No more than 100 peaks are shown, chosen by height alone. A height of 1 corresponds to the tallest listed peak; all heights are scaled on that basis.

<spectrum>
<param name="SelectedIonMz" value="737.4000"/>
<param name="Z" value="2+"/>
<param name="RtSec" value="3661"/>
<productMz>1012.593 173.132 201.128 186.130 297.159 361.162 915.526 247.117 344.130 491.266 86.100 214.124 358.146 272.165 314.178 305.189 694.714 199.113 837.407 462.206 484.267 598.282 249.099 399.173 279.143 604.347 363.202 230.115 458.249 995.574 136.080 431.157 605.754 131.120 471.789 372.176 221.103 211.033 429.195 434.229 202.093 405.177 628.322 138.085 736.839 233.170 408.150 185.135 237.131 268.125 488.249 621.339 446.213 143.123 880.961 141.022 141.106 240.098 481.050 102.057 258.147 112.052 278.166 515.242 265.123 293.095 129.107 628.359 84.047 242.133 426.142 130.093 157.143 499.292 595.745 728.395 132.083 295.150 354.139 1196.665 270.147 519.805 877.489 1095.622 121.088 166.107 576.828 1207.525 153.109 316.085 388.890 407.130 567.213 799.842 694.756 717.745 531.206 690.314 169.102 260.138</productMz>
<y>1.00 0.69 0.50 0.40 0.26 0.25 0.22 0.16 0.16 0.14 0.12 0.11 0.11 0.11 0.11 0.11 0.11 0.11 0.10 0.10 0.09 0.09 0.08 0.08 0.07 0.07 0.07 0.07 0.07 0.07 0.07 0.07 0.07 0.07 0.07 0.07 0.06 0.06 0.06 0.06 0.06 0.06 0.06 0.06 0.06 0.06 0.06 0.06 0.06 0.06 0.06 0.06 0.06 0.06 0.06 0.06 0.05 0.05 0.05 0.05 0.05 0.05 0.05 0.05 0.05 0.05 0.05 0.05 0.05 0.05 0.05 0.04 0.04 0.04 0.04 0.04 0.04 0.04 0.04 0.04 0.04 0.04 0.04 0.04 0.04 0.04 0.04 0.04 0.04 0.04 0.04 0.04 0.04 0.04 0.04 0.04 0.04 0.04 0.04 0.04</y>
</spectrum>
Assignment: NVM[Oxidation]TPPTLLGATSR 99%
Mods: oxidation on M3
Calculated monoisotopic mass: 1472.7657 Da
Mass error: +13.4 ppm
Matched intensity: 36%
Backbone bonds with an ion: 8 of 13
Observed mass: 1472.785 Da
Stretches of unproven order: N1-V2, P6-L8, T12-R14
Assignments: imm(L/I) = 86.100; a2 = 186.130; b2 = 214.124; int GAT = 230.115; b3-CH4SO = 297.159; b3-NH3 = 344.130; b3 = 361.162; y3 = 363.202; y4 = 434.229; y9(2+) = 458.249; b4 = 462.206; y5 = 491.266; y6 = 604.347; parent-H2O(2+) = 728.395; y9 = 915.526; y10-NH3 = 995.574; y10 = 1012.593; y11-H2O = 1095.622; y12-CH4SO = 1196.665

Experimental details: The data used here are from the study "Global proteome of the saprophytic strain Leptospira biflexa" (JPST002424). The study catalogues the global proteome of the saprophytic spirochete Leptospira biflexa serovar Patoc strain Patoc 1 (Paris). It compares the proteome with that of pathogenic Leptospira interrogans by orthology analysis. The runs are gel sections of SDS-PAGE lanes of L. biflexa protein samples. Peptides were produced with trypsin as the protease. The experiment used Q Exactive as its mass spectrometer.